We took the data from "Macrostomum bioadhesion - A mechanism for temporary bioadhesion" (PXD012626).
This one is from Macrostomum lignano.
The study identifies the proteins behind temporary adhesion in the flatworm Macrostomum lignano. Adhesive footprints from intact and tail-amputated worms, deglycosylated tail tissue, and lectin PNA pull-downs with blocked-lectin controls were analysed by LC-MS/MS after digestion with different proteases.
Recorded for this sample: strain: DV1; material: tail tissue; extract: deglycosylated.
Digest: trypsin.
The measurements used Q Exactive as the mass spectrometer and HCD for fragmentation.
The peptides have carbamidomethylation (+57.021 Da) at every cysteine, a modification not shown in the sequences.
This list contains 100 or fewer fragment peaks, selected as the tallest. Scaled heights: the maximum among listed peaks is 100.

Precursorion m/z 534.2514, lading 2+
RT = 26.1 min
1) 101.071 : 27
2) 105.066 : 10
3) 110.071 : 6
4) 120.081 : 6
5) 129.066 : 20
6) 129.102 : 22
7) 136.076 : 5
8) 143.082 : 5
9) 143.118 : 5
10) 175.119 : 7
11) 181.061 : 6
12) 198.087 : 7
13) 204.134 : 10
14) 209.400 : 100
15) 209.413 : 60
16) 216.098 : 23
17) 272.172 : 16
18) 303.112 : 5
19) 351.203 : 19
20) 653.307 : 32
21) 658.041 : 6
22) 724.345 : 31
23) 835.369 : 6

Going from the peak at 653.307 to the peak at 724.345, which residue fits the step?
Difference 71.038, in line with alanine (A) (residue mass 71.037).

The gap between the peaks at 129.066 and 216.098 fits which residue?
With a residue mass of 87.032, serine (S) matches the gap of 87.032.

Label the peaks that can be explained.
| m/z | ion |
|---|---|
| 204.13 | y2 |
| 351.20 | y3 |
| 653.31 | y6 |
| 724.35 | y7 |
| 129.07 | b2 |
| 216.10 | b3 |
| 129.10 | y1-H2O |
| 835.37 | y8-NH3 |
| 198.09 | b3-H2O |
| 101.07 | a2 |
| 303.11 | GMN internal |
| 120.08 | immonium F |

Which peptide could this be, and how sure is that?
GASQAGMNFGK - firm, 99%

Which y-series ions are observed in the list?
y2, y3, y6 and y7.

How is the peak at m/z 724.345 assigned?
The annotation at m/z 724.345 is y7, which stands for the last 7 residues (AGMNFGK), charge 1+.

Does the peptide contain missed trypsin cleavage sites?
No missed cleavages.

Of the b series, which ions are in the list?
b2 and b3.